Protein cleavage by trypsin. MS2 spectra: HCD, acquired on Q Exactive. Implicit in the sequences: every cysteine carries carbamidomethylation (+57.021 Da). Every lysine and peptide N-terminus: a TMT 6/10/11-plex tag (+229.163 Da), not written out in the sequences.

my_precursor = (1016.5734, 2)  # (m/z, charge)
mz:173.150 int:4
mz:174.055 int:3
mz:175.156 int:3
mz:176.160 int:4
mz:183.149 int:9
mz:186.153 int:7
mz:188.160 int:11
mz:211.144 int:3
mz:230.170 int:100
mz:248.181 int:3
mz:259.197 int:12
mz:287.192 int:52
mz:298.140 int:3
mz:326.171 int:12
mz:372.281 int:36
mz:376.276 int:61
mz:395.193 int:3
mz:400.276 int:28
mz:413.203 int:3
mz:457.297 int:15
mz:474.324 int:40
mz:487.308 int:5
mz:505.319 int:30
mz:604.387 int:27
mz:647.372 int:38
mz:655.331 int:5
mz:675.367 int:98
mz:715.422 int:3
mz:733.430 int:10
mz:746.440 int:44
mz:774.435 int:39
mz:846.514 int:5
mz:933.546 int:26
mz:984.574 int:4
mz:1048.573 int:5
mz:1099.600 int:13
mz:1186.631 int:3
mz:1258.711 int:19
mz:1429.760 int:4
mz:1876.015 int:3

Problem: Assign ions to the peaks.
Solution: 376.28 = y1, 505.32 = y2, 604.39 = y3, 733.43 = y4, 846.51 = y5, 933.55 = y6, 1048.57 = y7, 1258.71 = y9, 287.19 = b1, 400.28 = b2, 457.30 = b3, 675.37 = b4, 774.44 = b5, 984.57 = b7, 1099.60 = b8, 1186.63 = b9, 487.31 = y2-H2O, 715.42 = y4-H2O, 259.20 = a1, 372.28 = a2, 647.37 = a4, 746.44 = a5, 183.15 = int PI-CO, 211.14 = int PI, 326.17 = int PID, 413.20 = int PIDS, 655.33 = int PIDSLE, 230.17 = cleaved tag

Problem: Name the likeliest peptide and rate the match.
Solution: GIGW(+31.99)VPIDSLEVEK
Certainty: strong

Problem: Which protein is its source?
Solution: Nebulin (Neb, A0A571BF58), residues 1685 to 1698.